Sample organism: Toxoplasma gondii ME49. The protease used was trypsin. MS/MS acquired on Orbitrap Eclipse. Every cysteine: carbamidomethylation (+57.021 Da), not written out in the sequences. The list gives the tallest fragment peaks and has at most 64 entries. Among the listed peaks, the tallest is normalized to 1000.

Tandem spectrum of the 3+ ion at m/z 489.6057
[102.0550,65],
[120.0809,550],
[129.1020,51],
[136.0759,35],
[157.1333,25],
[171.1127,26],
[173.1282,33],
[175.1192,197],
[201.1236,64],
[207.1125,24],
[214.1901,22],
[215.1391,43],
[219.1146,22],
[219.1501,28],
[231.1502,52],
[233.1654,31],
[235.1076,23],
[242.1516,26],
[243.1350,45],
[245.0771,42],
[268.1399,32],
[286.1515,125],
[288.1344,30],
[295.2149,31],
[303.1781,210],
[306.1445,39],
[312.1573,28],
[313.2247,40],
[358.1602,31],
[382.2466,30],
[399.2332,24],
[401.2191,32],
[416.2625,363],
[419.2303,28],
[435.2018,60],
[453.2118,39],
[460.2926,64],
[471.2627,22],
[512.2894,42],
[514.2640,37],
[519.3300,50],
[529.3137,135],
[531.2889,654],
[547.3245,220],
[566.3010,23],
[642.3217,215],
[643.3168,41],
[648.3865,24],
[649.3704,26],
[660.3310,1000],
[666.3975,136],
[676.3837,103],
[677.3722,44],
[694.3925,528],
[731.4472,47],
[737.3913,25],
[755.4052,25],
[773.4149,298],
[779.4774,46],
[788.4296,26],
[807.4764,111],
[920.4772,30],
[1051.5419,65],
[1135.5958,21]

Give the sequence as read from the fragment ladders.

Precursor (3+) at m/z 489.6057: neutral mass 1465.795 Da.

y-ion ladder, read starting at the C-terminus, from H2O plus a proton (19.018):
y1 175.1192: +156.1014 = R
y2 303.1781: +128.0589 = Q
y3 416.2625: +113.0844 = L/I
y4 531.2889: +115.0264 = D
y5 660.3310: +129.0421 = E
y6 773.4149: +113.0839 = L/I
y7 920.4772: +147.0623 = F
Mass difference, last y ion to MH+: 546.33 = an unread stretch

b ions, from the N-terminus, starting at a proton (1.007):
b 313.2247: +312.2174 = tentatively R + R
b 460.2926: +147.0679 = F
b 547.3245: +87.0319 = S
b 694.3925: +147.0680 = F
b 807.4764: +113.0839 = L/I
b 1051.5419: +244.0655 = a gap that may be D + E (this step gives no order)
Delta (MH+ - H2O - last b): 397.25 = an unread stretch

So far the sequence reads {312.2174}FSFLEDLQR, with masses in place of the unread parts. I and L are not distinguished.

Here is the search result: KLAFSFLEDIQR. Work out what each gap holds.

- KLA: calculated 312.216, observed 312.2174
Total: 1465.793 Da calculated, 1465.795 Da from the precursor.

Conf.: confident
Ion assignments:
175.1192 y(1)
303.1781 y(2)
416.2625 y(3)
531.2889 y(4)
660.3310 y(5)
773.4149 y(6)
920.4772 y(7)
313.2247 b(3)
460.2926 b(4)
547.3245 b(5)
694.3925 b(6)
807.4764 b(7)
1051.5419 b(9)
286.1515 y(2)-NH3
399.2332 y(3)-NH3
514.2640 y(4)-NH3
642.3217 y(5)-H2O
755.4052 y(6)-H2O
295.2149 b(3)-H2O
529.3137 b(5)-H2O
676.3837 b(6)-H2O
677.3722 b(6)-NH3
214.1901 a(2)
519.3300 a(5)
666.3975 a(6)
779.4774 a(7)
207.1125 int(FS-CO)
215.1391 int(LE-CO)
219.1146 int(AF)
235.1076 int(FS)
242.1516 int(IQ)
243.1350 int(LE)
245.0771 int(ED)
288.1344 int(AFS-H2O)
306.1445 int(AFS)
358.1602 int(LED)
419.2303 int(LAFS)
453.2118 int(AFSF)
102.0550 imm(E)
120.0809 imm(F)